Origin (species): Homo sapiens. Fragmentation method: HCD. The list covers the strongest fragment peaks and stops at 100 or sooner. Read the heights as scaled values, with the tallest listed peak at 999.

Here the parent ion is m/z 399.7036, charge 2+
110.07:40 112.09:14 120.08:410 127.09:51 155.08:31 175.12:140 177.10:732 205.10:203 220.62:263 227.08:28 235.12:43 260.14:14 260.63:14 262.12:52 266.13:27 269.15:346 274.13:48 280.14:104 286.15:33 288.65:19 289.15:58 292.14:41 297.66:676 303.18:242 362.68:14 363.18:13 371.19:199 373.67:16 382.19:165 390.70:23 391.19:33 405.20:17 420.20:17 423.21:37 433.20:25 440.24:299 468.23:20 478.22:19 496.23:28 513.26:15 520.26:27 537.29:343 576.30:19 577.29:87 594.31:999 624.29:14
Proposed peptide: GFGPHQR
How sure: 99%
Next best: none in contention
Formula: C35H51N13O9; Monoisotopic mass: 797.3933 Da; Mass error: -0.8 ppm; Cleavages seen: 6 of 6; Source protein: Disintegrin and metalloproteinase domain-containing protein 17 (ADAM17, P78536); Organism: Homo sapiens; Neutral mass: 797.393 Da
Ion assignments:
110.07 imm. H
112.09 imm. R-NH3
120.08 imm. F
127.09 int(GP-CO)
155.08 int(GP)
175.12 y1
177.10 a2
205.10 b2
235.12 int(PH)
260.63 y4-NH3++
262.12 b3
266.13 int(HQ)
269.15 y4++
286.15 y2-NH3
289.15 y5-NH3++
292.14 int(GPH)
297.66 y5++
303.18 y2
362.68 y6-NH3++
363.18 int(PHQ)
371.19 y6++
390.70 prec-H2O++
391.19 prec-NH3++
420.20 int(GPHQ)
423.21 y3-NH3
440.24 y3
468.23 a5
478.22 b5-H2O
496.23 b5
520.26 y4-NH3
537.29 y4
577.29 y5-NH3
594.31 y5
624.29 b6